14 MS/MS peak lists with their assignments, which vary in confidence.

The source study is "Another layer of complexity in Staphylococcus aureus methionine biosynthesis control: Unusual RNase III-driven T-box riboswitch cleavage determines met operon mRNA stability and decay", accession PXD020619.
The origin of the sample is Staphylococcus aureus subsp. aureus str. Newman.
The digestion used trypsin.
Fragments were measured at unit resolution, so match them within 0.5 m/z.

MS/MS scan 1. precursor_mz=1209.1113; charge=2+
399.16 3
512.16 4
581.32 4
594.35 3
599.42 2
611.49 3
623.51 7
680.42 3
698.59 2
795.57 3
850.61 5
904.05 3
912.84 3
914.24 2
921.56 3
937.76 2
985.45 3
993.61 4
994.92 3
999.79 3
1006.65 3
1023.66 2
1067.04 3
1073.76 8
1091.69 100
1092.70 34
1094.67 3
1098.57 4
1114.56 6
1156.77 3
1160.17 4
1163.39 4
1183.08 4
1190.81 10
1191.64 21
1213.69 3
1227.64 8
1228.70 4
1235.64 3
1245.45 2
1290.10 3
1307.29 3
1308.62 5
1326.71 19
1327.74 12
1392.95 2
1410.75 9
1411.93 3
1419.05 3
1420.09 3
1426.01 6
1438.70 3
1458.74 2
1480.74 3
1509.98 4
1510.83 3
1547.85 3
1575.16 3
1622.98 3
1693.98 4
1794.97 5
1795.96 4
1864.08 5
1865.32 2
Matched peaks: y7 at 623.51; y10 +GGL at 850.61; y13 +PGS at 1091.69; y14 +V at 1190.81; y17 +EEV at 1547.85; y19++ +MY at 921.56; b10 at 1227.64; b11 +V at 1326.71; b13 +PG at 1480.74; b17 at 1794.97; y13-H2O at 1073.76; y18-NH3 at 1693.98; b11-H2O at 1308.62; a18 at 1864.08; y13 13C at 1092.70; b10 13C at 1228.70; b11 13C at 1327.74; b17 13C at 1795.96
Proposed sequence: LDAIYMYEEVVPGSGGLPVGTGGK[+8.0142]
Probability correct: 90%
Monoisotopic mass: 2416.2076 Da
Precursor mass error: +0.2 ppm
Matched intensity: 58%

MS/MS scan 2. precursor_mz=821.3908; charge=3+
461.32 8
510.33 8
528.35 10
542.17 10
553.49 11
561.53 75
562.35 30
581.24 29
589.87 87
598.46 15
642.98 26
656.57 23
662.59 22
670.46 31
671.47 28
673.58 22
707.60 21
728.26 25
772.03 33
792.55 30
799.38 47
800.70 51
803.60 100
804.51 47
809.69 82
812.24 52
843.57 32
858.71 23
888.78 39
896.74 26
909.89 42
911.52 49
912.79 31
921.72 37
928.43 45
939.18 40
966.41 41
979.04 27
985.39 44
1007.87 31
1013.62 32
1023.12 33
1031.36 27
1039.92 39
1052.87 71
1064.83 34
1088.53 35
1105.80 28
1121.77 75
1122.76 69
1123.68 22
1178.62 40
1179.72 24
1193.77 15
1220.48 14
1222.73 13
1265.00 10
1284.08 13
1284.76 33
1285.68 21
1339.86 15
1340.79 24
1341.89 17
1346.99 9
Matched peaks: y3 +IYR[+10.0083] at 461.32; y7 at 911.52; y10 +PGI at 1178.62; y10++ at 589.87; b9 at 1121.77; b10 +Y at 1284.76; b10++ at 642.98; y11-H2O++ at 662.59; y10 13C at 1179.72; b10 13C at 1285.68
Proposed sequence: YIQQVMDENYPGISFDTIYR[+10.0083]
Probability correct: 85%
Monoisotopic mass: 2461.1499 Da
Precursor mass error: +0.3 ppm
Matched intensity: 18%

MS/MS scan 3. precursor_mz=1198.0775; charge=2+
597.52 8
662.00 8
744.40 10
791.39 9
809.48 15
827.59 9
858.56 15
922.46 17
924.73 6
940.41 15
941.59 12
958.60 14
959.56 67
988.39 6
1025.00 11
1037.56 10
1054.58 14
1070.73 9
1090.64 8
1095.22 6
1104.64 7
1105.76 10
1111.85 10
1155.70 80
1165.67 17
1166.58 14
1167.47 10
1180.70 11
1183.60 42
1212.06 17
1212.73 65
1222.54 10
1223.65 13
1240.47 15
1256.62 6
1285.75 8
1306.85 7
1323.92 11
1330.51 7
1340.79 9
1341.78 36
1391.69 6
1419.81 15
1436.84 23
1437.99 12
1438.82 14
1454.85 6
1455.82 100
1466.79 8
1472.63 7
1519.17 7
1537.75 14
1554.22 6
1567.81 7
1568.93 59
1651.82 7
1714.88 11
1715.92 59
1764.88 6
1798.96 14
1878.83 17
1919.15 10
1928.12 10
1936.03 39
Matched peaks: y5 at 597.52; y6 +F at 744.40; y7 +N at 858.56; y8 +T at 959.56; y10 +PV at 1155.70; y11 +G at 1212.73; y12 +E at 1341.78; y13 +N at 1455.82; y14 +L at 1568.93; y15 +F at 1715.92; y17 +GY at 1936.03; y18++ +I at 1025.00; y19++ +M at 1090.64; b8 at 827.59; b10 +LN at 1054.58; b11 +E at 1183.60; b14 +GPV at 1436.84; b15 +T at 1537.75; b16 +N at 1651.82; b17 +F at 1798.96; b18 +E at 1928.12; y13-NH3 at 1438.82; b8-H2O at 809.48; b9-H2O at 922.46; b10-NH3 at 1037.56; b11-H2O at 1165.67; b12-NH3 at 1223.65; b14-NH3 at 1419.81; b9 or y16++ at 940.41; b14 13C at 1437.99
Proposed sequence: AGSMIGYFLNEGPVTNFEQANK[+8.0142]
Probability correct: 99%
Monoisotopic mass: 2394.1405 Da
Precursor mass error: -0.0 ppm
Matched intensity: 72%

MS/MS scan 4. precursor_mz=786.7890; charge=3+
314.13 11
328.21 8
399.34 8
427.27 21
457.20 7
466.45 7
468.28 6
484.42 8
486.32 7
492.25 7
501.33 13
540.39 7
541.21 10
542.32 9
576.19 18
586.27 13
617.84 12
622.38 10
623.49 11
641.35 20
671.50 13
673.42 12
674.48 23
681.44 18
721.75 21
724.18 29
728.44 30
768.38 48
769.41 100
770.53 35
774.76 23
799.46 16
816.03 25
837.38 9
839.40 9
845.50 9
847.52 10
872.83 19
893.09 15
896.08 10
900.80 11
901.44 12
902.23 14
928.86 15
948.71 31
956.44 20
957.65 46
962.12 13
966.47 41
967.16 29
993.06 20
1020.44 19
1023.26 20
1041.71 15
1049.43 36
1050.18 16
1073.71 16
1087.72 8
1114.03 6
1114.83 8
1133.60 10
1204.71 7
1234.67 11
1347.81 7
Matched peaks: y2 +ER[+10.0083] at 314.13; y4 +IL at 540.39; y5 +T at 641.35; y6 +S at 728.44; y7 +A at 799.46; y8++ +I at 457.20; y20++ at 1073.71; b3 +VID at 328.21; b12 at 1234.67; b12++ at 617.84; b13 +I at 1347.81; b13++ at 674.48; b14++ +V at 724.18; b16++ +IA at 816.03; b20++ at 1023.26; b21++ +E at 1087.72; y3 or b4 at 427.27; b19-H2O++ or y18-H2O++ at 957.65; y18++ or b19++ at 966.47
Proposed sequence: VIDVPTPNIDAVIVIASTILER[+10.0083]
Probability correct: 99%
Monoisotopic mass: 2357.3445 Da
Precursor mass error: +0.3 ppm
Matched intensity: 32%

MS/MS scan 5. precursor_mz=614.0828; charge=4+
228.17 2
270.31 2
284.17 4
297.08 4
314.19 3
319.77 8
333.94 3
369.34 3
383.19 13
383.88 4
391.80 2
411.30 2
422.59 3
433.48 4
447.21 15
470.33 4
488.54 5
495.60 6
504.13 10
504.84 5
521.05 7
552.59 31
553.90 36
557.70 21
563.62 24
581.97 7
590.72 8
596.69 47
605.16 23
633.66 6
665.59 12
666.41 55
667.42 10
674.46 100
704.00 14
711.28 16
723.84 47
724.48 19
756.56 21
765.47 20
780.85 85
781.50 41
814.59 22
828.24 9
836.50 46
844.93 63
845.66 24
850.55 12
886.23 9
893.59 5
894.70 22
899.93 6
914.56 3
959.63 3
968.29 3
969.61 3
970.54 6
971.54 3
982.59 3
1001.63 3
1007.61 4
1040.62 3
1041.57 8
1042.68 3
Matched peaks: y10++ at 581.97; y12++ +NA at 674.46; y13++ +V at 723.84; y14++ +N at 780.85; y15++ +Q at 844.93; y16++ +V at 894.70; y16+++ at 596.69; y19+++ +FPV at 711.28; y20+++ +K[+8.0142] at 756.56; b4 at 470.33; b5++ +P at 284.17; b6 +V at 666.41; b7 +V at 765.47; b7++ at 383.19; b8 +Q at 893.59; b8++ at 447.21; b9 +N at 1007.61; b9++ at 504.13; b10++ +V at 553.90; y8-H2O at 959.63; y12-H2O++ at 665.59; b6 13C at 667.42
Proposed sequence: DAK[+8.0142]FPVVQNVNAQGETDK[+8.0142]EVIK[+8.0142]
Probability correct: 90%
Monoisotopic mass: 2452.3024 Da
Precursor mass error: -0.1 ppm
Matched intensity: 59%

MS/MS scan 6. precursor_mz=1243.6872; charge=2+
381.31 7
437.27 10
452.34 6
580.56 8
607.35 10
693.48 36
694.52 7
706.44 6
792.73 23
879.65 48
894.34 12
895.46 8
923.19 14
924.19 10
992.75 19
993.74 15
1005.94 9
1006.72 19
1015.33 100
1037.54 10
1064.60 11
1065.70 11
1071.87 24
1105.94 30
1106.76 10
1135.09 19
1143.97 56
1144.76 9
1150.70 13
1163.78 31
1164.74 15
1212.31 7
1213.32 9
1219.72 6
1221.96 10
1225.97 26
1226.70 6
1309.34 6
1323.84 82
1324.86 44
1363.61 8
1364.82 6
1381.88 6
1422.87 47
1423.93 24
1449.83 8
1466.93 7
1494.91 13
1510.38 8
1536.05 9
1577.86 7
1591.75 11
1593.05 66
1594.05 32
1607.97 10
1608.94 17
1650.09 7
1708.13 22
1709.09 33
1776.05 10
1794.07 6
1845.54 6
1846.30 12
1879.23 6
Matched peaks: y3 +PVR[+10.0083] at 381.31; y4 +A at 452.34; y5 +Q at 580.56; y6 +L at 693.48; y7 +V at 792.73; y8 +S at 879.65; y9 +L at 992.75; y10 +L at 1105.94; y12 +SM at 1323.84; y13 +V at 1422.87; y14 +L at 1536.05; y15 +G at 1593.05; y16 +D at 1708.13; y17++ +H at 923.19; y19++ +PS at 1015.33; y20++ +L at 1071.87; y22++ +GS at 1143.97; b9 at 894.34; b11 +GL at 1064.60; b12 +V at 1163.78; b14 +SM at 1381.88; b15 +L at 1494.91; b16 +L at 1607.97; b18 +SV at 1794.07; y11-NH3 at 1219.72; b14-H2O at 1363.61; b18-H2O at 1776.05; a15 at 1466.93; a19 at 1879.23; y6 13C at 694.52; b9 13C at 895.46; y9 13C at 993.74; y10 13C at 1106.76; b12 13C at 1164.74; y12 13C at 1324.86; y13 13C at 1423.93; y15 13C at 1594.05
Proposed sequence: TVGSLPSHDGLVSMLLSVLQAPVR[+10.0083]
Probability correct: 99%
Monoisotopic mass: 2485.3602 Da
Precursor mass error: -0.1 ppm
Matched intensity: 74%

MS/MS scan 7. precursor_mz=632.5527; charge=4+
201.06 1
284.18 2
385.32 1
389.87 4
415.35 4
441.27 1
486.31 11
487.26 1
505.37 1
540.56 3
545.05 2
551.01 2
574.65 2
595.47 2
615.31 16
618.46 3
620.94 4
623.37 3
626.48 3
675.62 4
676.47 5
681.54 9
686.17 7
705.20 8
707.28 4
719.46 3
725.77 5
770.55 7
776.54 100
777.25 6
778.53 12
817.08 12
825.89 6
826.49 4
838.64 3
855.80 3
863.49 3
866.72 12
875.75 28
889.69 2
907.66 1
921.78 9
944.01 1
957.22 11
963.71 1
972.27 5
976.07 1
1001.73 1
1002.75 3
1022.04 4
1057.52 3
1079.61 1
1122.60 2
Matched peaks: y3 +MVR[+10.0083] at 415.35; y4 +A at 486.31; y5 +E at 615.31; y6 +Y at 778.53; y6++ at 389.87; y17++ at 972.27; y21+++ at 776.54; b8 at 770.55; b16++ at 825.89; b17++ +V at 875.75; b18++ +Y at 957.22; b16-H2O++ at 817.08; b17-H2O++ at 866.72; y4 13C at 487.26
Proposed sequence: TVGDVIGQYHPHGDSSVYEAMVR[+10.0083]
Probability correct: 99%
Monoisotopic mass: 2526.1837 Da
Precursor mass error: -0.8 ppm
Matched intensity: 65%

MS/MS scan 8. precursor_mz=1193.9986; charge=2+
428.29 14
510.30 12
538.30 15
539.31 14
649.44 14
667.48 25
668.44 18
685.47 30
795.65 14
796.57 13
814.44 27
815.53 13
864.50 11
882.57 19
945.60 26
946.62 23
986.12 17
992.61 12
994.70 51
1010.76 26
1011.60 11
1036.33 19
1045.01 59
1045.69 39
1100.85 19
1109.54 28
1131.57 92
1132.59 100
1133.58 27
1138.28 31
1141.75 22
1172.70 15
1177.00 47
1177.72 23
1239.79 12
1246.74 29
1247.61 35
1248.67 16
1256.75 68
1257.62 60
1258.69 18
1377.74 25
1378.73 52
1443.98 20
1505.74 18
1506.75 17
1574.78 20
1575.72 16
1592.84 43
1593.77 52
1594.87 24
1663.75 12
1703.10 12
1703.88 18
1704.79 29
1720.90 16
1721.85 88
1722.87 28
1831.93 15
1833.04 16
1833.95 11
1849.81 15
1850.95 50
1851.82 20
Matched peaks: y3 +QDR[+10.0083] at 428.29; y5 +QE at 685.47; y6 +E at 814.44; y7 +M at 945.60; y8 +W at 1131.57; y9 +D at 1246.74; y10 +M at 1377.74; y11 +Q at 1505.74; y12 +S at 1592.84; y13 +A at 1663.75; y14 +G at 1720.90; y15 +E at 1849.81; b5 at 538.30; b6 +E at 667.48; b8 +GA at 795.65; b9 +S at 882.57; b10 +Q at 1010.76; b11 +M at 1141.75; b12 +D at 1256.75; y12-H2O at 1574.78; y14-NH3 at 1703.88; y15-H2O at 1831.93; b6-H2O at 649.44; b9-H2O at 864.50; b10-H2O at 992.61; y6 13C at 815.53; b10 13C at 1011.60; b12 13C at 1257.62; y11 13C at 1506.75; y12-H2O 13C at 1575.72; y12 13C at 1593.77; y15-H2O 13C at 1833.04
Proposed sequence: IGETHEGASQMDWMEQEQDR[+10.0083]
Probability correct: 99%
Monoisotopic mass: 2385.9829 Da
Precursor mass error: -0.1 ppm
Matched intensity: 45%

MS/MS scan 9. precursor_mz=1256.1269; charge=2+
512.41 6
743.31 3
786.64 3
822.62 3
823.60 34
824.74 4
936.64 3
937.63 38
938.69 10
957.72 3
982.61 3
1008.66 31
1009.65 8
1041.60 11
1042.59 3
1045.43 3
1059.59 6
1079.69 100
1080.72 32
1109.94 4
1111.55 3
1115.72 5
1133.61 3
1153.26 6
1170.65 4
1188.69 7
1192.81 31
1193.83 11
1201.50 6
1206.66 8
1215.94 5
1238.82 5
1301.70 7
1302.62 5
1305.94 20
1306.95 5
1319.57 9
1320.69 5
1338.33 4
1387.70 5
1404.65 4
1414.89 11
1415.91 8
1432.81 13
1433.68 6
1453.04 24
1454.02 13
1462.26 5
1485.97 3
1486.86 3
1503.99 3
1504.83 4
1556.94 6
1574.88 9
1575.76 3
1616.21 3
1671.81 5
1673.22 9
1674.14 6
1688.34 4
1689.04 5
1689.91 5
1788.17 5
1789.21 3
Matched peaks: y4 at 512.41; y7 +PVD at 823.60; y8 +N at 937.63; y9 +A at 1008.66; y10 +A at 1079.69; y11 +I at 1192.81; y12 +L at 1305.94; y13 +F at 1453.04; y15 +GY at 1673.22; y16 +D at 1788.17; b10 at 1059.59; b11 +F at 1206.66; b12 +L at 1319.57; b13 +I at 1432.81; b15 +AA at 1574.88; b10-H2O at 1041.60; b11-H2O at 1188.69; b12-H2O at 1301.70; b13-H2O at 1414.89; b15-H2O at 1556.94; b16-NH3 at 1671.81; y7 13C at 824.74; y8 13C at 938.69; y9 13C at 1009.65; b10-H2O 13C at 1042.59; y10 13C at 1080.72; y11 13C at 1193.83; b12-H2O 13C at 1302.62; y12 13C at 1306.95; b12 13C at 1320.69; b13-H2O 13C at 1415.91; b13 13C at 1433.68; y13 13C at 1454.02; b15 13C at 1575.76; y15 13C at 1674.14; y16 13C at 1789.21
Proposed sequence: SVMDSGFDGYFLIAANPVDILTR[+10.0083]
Probability correct: 99%
Monoisotopic mass: 2510.2391 Da
Precursor mass error: +0.1 ppm
Matched intensity: 82%

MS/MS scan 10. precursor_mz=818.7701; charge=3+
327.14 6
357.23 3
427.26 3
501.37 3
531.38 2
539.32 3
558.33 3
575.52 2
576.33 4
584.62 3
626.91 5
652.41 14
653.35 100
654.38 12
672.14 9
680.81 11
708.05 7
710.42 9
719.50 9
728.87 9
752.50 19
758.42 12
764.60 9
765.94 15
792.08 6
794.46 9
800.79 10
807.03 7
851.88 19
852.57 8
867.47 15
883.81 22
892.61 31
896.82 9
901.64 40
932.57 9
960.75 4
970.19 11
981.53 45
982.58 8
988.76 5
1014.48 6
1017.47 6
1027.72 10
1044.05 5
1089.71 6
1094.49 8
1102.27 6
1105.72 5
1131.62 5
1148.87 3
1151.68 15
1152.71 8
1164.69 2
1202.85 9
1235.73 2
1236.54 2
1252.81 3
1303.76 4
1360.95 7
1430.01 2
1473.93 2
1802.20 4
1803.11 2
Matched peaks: y3 +GDR[+10.0083] at 357.23; y6 +PQA at 653.35; y7 +V at 752.50; y8 +D at 867.47; y9 +N at 981.53; y11 +GI at 1151.68; y12 +T at 1252.81; y12++ at 626.91; y17++ at 896.82; y19++ +PS at 988.76; b8 at 764.60; b10 +PV at 960.75; b11 +E at 1089.71; b12 +I at 1202.85; b13 +T at 1303.76; b13++ at 652.41; b14 +G at 1360.95; b14++ at 680.81; b15 +I at 1473.93; b16++ +N at 794.46; b17++ +D at 851.88; b18 +V at 1802.20; b18++ at 901.64; y5-NH3 at 539.32; y12-NH3 at 1235.73; b14-H2O++ at 672.14; b18-H2O++ at 892.61; a10 at 932.57; b15-H2O++ or b15-NH3++ at 728.87; y6 13C at 654.38; y9 13C at 982.58; y11 13C at 1152.71; y12-NH3 13C at 1236.54; b18 13C at 1803.11
Proposed sequence: IK[+8.0142]TAGPSTPVEITGINDVPQAGDR[+10.0083]
Probability correct: 99%
Monoisotopic mass: 2453.2881 Da
Precursor mass error: +0.2 ppm
Matched intensity: 69%

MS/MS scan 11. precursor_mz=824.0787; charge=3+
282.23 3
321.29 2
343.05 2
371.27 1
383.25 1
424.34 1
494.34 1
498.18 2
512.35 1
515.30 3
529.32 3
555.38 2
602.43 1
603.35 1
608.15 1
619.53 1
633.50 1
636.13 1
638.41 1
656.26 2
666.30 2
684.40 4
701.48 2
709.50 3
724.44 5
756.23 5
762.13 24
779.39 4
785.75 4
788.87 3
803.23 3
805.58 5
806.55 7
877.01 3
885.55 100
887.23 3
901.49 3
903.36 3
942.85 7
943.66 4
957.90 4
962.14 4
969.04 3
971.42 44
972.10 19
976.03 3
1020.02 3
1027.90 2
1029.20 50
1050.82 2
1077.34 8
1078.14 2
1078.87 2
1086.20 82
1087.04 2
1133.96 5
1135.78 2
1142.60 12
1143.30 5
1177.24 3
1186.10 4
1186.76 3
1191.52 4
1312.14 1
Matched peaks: y6 at 709.50; y16++ at 885.55; y18++ +GD at 971.42; y19++ +D at 1029.20; y20++ +N at 1086.20; y21++ +L at 1142.60; y21+++ at 762.13; y22++ +S at 1186.10; b5 at 529.32; b7 +GD at 701.48; b3-H2O at 282.23
Proposed sequence: VSLNDGDPFTIALFGVDSDADR[+10.0083]K[+8.0142]
Probability correct: 90%
Monoisotopic mass: 2469.2143 Da
Precursor mass error: +0.0 ppm
Matched intensity: 66%

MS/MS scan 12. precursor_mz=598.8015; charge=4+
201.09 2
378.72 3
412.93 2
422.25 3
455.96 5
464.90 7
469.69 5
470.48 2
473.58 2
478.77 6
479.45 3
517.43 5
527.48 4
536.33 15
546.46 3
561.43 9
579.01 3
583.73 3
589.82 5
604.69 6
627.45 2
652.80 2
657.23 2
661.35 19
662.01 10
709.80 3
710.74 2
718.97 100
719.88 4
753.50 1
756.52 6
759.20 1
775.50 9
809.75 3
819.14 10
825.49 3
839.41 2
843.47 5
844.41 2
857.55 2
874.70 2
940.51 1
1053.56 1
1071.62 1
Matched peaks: y10++ at 561.43; y11++ +S at 604.69; y12++ +L at 661.35; y13++ +D at 718.97; y14++ +L at 775.50; y15++ +S at 819.14; y15+++ at 546.46; b6 at 756.52; b6++ at 378.72; b7 +S at 843.47; b7++ at 422.25; b8++ +L at 478.77; b9++ +D at 536.33; b7-H2O at 825.49; b7 13C at 844.41
Proposed sequence: VNHEFESLDLSSEVEK[+8.0142]GESIK[+8.0142]
Probability correct: 90%
Monoisotopic mass: 2391.1776 Da
Precursor mass error: -0.3 ppm
Matched intensity: 69%

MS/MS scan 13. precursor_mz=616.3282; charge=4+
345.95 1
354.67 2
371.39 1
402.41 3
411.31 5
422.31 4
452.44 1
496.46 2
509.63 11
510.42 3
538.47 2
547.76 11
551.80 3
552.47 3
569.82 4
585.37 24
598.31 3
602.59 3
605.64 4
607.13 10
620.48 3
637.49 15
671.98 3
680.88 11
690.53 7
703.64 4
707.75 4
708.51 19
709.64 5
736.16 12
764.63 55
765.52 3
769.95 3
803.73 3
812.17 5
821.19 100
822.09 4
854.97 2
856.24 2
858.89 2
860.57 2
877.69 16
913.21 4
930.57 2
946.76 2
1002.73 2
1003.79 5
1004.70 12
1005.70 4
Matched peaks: no assignments
Proposed sequence: no reliable match

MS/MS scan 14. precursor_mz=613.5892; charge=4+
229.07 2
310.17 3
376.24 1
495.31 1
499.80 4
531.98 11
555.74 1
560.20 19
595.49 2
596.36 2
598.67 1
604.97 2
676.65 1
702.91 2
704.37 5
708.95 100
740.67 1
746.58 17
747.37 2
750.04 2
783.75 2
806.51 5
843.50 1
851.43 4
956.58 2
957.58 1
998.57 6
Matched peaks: y18+++ at 708.95; y19+++ +I at 746.58; b12++ at 704.37; b3-H2O at 310.17
Proposed sequence: LTIPTEPNLYK[+8.0142]ELAEHPNVVR[+10.0083]
Probability correct: 35%